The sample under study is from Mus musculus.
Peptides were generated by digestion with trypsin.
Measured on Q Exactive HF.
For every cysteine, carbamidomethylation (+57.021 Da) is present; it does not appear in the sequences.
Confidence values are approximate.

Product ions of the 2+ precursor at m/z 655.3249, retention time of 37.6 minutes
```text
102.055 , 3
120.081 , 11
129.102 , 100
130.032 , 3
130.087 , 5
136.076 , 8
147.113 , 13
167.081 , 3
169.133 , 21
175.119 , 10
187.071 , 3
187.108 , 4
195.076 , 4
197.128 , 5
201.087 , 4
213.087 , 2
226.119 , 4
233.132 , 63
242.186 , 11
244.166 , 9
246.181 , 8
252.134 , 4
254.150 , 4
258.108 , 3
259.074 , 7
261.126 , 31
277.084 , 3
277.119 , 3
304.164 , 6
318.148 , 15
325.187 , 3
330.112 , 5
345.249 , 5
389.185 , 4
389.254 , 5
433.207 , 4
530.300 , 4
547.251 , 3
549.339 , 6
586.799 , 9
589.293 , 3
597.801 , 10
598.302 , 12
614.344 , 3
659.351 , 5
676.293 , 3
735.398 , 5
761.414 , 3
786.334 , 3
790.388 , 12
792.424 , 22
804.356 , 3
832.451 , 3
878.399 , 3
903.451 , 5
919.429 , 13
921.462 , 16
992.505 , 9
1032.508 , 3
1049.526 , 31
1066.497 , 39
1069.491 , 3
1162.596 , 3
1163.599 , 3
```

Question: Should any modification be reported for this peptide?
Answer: Yes, namely oxidation on M1.

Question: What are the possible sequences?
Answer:
1. M(+15.99)LGAEGGEGFVVK: almost certain, 99%

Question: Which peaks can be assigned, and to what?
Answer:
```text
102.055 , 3 [E immonium]
120.081 , 11 [F immonium]
129.102 , 100 [y1-H2O]
130.032 , 3 [none]
130.087 , 5 [y1-NH3]
136.076 , 8 [none]
147.113 , 13 [y1]
167.081 , 3 [none]
169.133 , 21 [none]
175.119 , 10 [none]
187.071 , 3 [int(EG)]
187.108 , 4 [none]
195.076 , 4 [none]
197.128 , 5 [b2-CH4SO]
201.087 , 4 [int(AE)]
213.087 , 2 [none]
226.119 , 4 [none]
233.132 , 63 [a2]
242.186 , 11 [none]
244.166 , 9 [none]
246.181 , 8 [y2]
252.134 , 4 [none]
254.150 , 4 [b3-CH4SO]
258.108 , 3 [int(GAE)]
259.074 , 7 [none]
261.126 , 31 [b2]
277.084 , 3 [none]
277.119 , 3 [none]
304.164 , 6 [int(GFV)]
318.148 , 15 [b3]
325.187 , 3 [b4-CH4SO]
330.112 , 5 [none]
345.249 , 5 [y3]
389.185 , 4 [b4]
389.254 , 5 [none]
433.207 , 4 [int(EGFV)]
530.300 , 4 [none]
547.251 , 3 [none]
549.339 , 6 [y5]
586.799 , 9 [none]
589.293 , 3 [none]
597.801 , 10 [none]
598.302 , 12 [none]
614.344 , 3 [none]
659.351 , 5 [none]
676.293 , 3 [none]
735.398 , 5 [y7]
761.414 , 3 [none]
786.334 , 3 [none]
790.388 , 12 [none]
792.424 , 22 [y8]
804.356 , 3 [none]
832.451 , 3 [none]
878.399 , 3 [none]
903.451 , 5 [y9-H2O]
919.429 , 13 [none]
921.462 , 16 [y9]
992.505 , 9 [y10]
1032.508 , 3 [y11-NH3]
1049.526 , 31 [y11]
1066.497 , 39 [none]
1069.491 , 3 [none]
1162.596 , 3 [none]
1163.599 , 3 [none]
```